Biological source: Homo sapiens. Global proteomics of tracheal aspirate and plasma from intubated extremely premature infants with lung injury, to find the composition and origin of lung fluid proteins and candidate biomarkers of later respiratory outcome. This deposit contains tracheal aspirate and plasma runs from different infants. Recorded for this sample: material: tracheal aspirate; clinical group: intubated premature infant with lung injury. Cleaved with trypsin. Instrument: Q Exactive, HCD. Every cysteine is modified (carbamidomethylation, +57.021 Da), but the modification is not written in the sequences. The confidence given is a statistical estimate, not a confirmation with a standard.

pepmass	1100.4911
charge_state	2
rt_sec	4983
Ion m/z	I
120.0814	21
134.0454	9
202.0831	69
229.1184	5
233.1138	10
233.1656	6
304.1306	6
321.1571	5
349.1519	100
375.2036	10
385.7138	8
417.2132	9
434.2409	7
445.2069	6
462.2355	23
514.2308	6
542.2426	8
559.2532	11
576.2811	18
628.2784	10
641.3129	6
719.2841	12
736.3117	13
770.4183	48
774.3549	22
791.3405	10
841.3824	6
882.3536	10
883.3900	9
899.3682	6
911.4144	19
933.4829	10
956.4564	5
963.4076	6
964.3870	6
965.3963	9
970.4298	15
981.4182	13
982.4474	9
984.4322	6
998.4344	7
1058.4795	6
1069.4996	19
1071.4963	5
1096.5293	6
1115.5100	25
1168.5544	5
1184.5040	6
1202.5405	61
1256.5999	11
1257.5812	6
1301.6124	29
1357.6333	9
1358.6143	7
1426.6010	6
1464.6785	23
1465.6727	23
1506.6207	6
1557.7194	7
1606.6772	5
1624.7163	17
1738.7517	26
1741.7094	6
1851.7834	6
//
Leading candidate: SNFLNCYVSGFHPSDIEVD, 0.99
PTMs: only the fixed ones; Elemental formula: C97H138N24O33S; Mass error: +4.4 ppm; Bonds covered: 13 of 18; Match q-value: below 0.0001; Termini: one end was not made by the enzyme; Residues the ladder does not order: S1-N2, P13-E17
Identified fragments:
* 120.0814 = imm F
* 134.0454 = y(1)
* 202.0831 = b(2)
* 229.1184 = int(DI)
* 233.1138 = y(2)
* 321.1571 = a(3)
* 349.1519 = b(3)
* 375.2036 = int(NFL)
* 434.2409 = a(4)
* 445.2069 = b(4)-NH3
* 462.2355 = b(4)
* 559.2532 = b(5)-NH3
* 576.2811 = b(5)
* 641.3129 = int(PSDIEV)
* 719.2841 = b(6)-NH3
* 736.3117 = b(6)
* 774.3549 = y(7)
* 882.3536 = b(7)-NH3
* 899.3682 = b(7)
* 911.4144 = y(8)
* 981.4182 = b(8)-NH3
* 984.4322 = b(17)(2+)
* 998.4344 = b(8)
* 1058.4795 = y(9)
* 1115.5100 = y(10)
* 1184.5040 = y(11)-H2O
* 1202.5405 = y(11)
* 1301.6124 = y(12)
* 1426.6010 = b(12)
* 1464.6785 = y(13)
* 1465.6727 = y(13) 13C
* 1606.6772 = y(14)-H2O
* 1624.7163 = y(14)
* 1738.7517 = y(15)